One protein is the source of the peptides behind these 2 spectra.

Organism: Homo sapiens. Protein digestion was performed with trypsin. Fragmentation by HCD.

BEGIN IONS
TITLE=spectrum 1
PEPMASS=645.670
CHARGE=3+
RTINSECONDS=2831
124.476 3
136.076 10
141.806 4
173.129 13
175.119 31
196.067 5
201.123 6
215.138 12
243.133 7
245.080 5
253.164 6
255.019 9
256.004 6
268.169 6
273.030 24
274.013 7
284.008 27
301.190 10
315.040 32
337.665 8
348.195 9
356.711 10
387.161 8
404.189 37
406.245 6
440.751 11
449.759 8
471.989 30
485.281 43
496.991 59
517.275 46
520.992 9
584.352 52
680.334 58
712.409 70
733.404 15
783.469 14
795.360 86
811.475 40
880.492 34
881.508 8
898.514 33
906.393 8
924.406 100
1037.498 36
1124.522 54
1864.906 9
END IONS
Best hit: LRSQVQVSLEDYINDR
Est. probability: 99%
Ions assigned:
ion	m/z
y7	924.406
y6	795.360
b6	712.409
y5	680.334
y9	1124.522
b5	584.352
y4	517.275
b4	485.281
b7	811.475
y3	404.189
y8	1037.498
b8-H2O	880.492
b8	898.514
y1	175.119
int(SL-CO)	173.129
int(LE-CO)	215.138
b8-H2O++	440.751
Y immonium	136.076
b6++	356.711
b6-NH3++	348.195
b8++	449.759
y7-H2O	906.393
y3-NH3	387.161
int(LE)	243.133
b7++	406.245
b2-NH3	253.164
int(SL)	201.123

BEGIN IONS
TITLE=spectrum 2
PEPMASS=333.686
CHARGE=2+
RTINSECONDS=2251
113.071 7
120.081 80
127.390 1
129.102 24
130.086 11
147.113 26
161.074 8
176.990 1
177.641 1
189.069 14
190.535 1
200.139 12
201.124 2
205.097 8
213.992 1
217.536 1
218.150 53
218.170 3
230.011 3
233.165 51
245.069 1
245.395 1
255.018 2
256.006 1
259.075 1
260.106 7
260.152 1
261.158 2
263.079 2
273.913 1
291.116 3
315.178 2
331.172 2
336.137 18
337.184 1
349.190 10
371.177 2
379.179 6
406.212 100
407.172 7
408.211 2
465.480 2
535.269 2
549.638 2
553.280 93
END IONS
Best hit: LFGMAK
Est. probability: 99%
Ions assigned:
ion	m/z
y4	406.212
y5	553.280
F immonium	120.081
y2	218.150
a2	233.165
y1	147.113
y1-H2O	129.102
int(FGM)	336.137
int(GM)	189.069
y2-H2O	200.139
y1-NH3	130.086
y3	349.190
int(GM-CO)	161.074
int(FG)	205.097
int(FGMA)	407.172
int(GMA)	260.106
y2-NH3	201.124
b2	261.158

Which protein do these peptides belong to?
Hepatocyte nuclear factor 4-alpha (HNF4A, P41235).

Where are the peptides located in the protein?
LRSQVQVSLEDYINDR (311-326), LFGMAK (360-365).

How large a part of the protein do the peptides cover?
The protein has 474 residues and they cover 22 of them (5%).